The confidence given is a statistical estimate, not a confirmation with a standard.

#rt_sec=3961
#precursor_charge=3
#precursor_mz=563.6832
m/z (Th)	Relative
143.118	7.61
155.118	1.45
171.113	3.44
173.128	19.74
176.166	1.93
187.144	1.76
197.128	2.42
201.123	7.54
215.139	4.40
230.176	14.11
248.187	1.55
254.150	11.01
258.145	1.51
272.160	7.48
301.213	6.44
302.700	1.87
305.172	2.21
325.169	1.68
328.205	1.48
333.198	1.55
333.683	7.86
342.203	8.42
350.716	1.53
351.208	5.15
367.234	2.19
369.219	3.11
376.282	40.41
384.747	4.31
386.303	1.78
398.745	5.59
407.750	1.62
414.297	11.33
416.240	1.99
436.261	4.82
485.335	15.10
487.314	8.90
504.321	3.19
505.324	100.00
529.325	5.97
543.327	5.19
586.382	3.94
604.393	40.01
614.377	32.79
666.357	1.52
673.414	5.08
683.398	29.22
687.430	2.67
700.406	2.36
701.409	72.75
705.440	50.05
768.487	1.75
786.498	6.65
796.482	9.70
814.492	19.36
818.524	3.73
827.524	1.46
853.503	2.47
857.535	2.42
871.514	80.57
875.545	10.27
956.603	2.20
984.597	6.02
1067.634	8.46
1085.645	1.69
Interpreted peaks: y1 +K(+229.16) (376.282) | y2 +E (505.324) | y3 +V (604.393) | y3^2 (302.700) | y4 +T (705.440) | y5 +I (818.524) | y6 +G (875.545) | b1 +(+229.16)-A (301.213) | b2 +L (414.297) | b3 +A (485.335) | b4 +E (614.377) | b5 +S (701.409) | b6 +I (814.492) | b7 +G (871.514) | b8 +I (984.597) | b9 +T (1085.645) | y2-H2O (487.314) | y3-H2O (586.382) | y4-H2O (687.430) | y6-H2O (857.535) | y8-H2O^2 (529.325) | b5-H2O (683.398) | b6-H2O (796.482) | b7-H2O (853.503) | b9-H2O (1067.634) | a2 (386.303) | a5 (673.414) | a6 (786.498) | a8 (956.603) | internal IG-CO (143.118) | internal IG (171.113) | internal SI-CO (173.128) | internal IT-CO (187.144) | internal IT-H2O (197.128) | internal SI (201.123) | internal IT (215.139) | internal GIT-H2O (254.150) | internal SIG (258.145) | internal GIT (272.160)
ID: (+229.16)-ALAESIGITVEK(+229.16)
Estimated confidence: high, 99%
Cleavages seen: 11 of 11
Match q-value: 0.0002
Species: Escherichia coli
Residues the ladder does not order: none

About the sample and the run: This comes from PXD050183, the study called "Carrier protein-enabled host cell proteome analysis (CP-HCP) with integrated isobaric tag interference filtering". The sample originates from Escherichia coli. Experimental condition: strain: DH5-alpha; material: cell lysate digest; medium: LB broth. Digest: trypsin. Acquisition details: instrument Orbitrap Fusion, fragmentation HCD.